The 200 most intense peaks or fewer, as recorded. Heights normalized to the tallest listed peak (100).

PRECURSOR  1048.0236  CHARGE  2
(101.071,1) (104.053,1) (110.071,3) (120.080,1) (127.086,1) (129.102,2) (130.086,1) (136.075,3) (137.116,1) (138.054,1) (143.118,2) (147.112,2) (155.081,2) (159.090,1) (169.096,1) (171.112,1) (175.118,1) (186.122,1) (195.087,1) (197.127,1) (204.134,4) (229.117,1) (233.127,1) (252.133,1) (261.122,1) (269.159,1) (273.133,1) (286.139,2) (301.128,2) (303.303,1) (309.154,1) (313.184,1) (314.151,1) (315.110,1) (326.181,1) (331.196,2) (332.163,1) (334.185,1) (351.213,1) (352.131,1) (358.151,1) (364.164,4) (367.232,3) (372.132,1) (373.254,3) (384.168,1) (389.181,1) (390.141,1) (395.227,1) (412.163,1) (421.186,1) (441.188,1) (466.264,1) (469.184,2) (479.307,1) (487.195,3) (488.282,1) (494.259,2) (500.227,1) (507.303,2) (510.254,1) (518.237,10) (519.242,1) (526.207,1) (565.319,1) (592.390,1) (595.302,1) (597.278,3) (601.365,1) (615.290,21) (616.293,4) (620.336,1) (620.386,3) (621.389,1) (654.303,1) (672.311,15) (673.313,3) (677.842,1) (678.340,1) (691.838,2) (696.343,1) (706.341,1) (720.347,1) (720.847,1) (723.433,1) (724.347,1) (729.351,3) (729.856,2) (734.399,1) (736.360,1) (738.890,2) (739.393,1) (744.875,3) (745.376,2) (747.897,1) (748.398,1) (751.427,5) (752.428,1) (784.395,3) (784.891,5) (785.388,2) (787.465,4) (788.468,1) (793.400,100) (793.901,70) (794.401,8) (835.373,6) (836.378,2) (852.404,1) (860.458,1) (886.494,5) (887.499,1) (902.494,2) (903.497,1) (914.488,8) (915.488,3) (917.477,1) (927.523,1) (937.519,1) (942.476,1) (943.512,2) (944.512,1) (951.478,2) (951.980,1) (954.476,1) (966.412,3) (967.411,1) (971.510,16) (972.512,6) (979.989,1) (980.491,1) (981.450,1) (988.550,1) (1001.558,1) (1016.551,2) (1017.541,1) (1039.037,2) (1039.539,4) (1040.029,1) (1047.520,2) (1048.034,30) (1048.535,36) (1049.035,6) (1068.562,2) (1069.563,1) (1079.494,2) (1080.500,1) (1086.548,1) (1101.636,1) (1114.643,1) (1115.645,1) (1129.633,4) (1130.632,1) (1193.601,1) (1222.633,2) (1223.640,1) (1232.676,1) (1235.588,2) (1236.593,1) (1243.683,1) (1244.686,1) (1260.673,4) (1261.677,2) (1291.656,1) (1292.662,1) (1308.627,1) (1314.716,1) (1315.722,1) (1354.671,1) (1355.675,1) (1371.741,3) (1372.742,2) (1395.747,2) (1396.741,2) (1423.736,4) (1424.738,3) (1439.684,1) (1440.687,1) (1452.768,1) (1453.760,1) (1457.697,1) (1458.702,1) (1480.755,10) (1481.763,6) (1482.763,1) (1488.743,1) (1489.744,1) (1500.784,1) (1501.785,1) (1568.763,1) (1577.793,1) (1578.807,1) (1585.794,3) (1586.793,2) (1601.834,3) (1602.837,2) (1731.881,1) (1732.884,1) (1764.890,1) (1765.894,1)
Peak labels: 147.112 = y1 +K, 204.134 = y2 +G, 364.164 = y3 +C[Carbamidomethyl], 421.186 = y4 +G, 518.237 = y5 +P, 615.290 = y6 +P, 672.311 = y7 +G, 835.373 = y8 +Y, 966.412 = y9 +M, 1079.494 = y10 +L, 1235.588 = y12 +GV, 696.343 = y13^2 +R, 1488.743 = y14 +P, 744.875 = y14^2, 1585.794 = y15 +P, 793.400 = y15^2, 395.227 = b4, 510.254 = b5 +D, 860.458 = b8 +PPR, 917.477 = b9 +G, 1016.551 = b10 +V, 1129.633 = b11 +L, 565.319 = b11^2, 1260.673 = b12 +M, 1423.736 = b13 +Y, 1480.755 = b14 +G, 1731.881 = b17 +PPG, 129.102 = y1-18, 130.086 = y1-17, 186.122 = y2-18, 736.360 = y14-17^2, 1568.763 = y15-17, 784.891 = y15-17^2, 197.127 = a2, 367.232 = a4, 988.550 = a10, 1101.636 = a11, 1232.676 = a12, 1395.747 = a13, 1452.768 = a14, 127.086 = int. GP-28, 143.118 = int. IG-28, 155.081 = int. GP, 171.112 = int. IG, 229.117 = int. ID, 252.133 = int. GPP, 286.139 = int. GID, 309.154 = int. GPPG, 315.110 = int. PGC[Carbamidomethyl], 351.213 = int. PPR, 352.131 = int. MYG, 372.132 = int. PGC[Carbamidomethyl]G, 412.163 = int. PPGC[Carbamidomethyl], 469.184 = int. PPGC[Carbamidomethyl]G, 507.303 = int. PPRGV, 620.386 = int. PPRGVL, 101.071 = Imm-Q, 104.053 = Imm-M, 136.075 = Imm-Y, 519.242 = y5 13C, 616.293 = y6 13C, 621.389 = int. PPRGVL 13C, 673.313 = y7 13C, 745.376 = y14^2 13C, 785.388 = y15-17^2 13C, 793.901 = y15^2 13C, 794.401 = y15^2 13C2, 836.378 = y8 13C, 967.411 = y9 13C, 1080.500 = y10 13C, 1130.632 = b11 13C, 1236.593 = y12 13C, 1261.677 = b12 13C, 1396.741 = a13 13C, 1424.738 = b13 13C, 1453.760 = a14 13C, 1481.763 = b14 13C, 1482.763 = b14 13C2, 1489.744 = y14 13C, 1586.793 = y15 13C, 1732.884 = b17 13C
Best candidate: [Gln->pyro-Glu]-QIGIDPPRGVLMYGPPGC[Carbamidomethyl]GK
Estimated confidence: 99%
Elemental formula: C93H147N25O26S2; Theoretical neutral mass: 2094.0391 Da; Share of listed intensity explained: 60%; Bonds covered: 16 of 19; From protein: 26S proteasome regulatory subunit 6B (PSMC4, P43686); Measured neutral mass: 2094.033 Da; Residues whose order the peaks leave open: Q1-I4

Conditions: The biological material was derived from Homo sapiens. The digest was prepared with trypsin. Fragmentation method: HCD.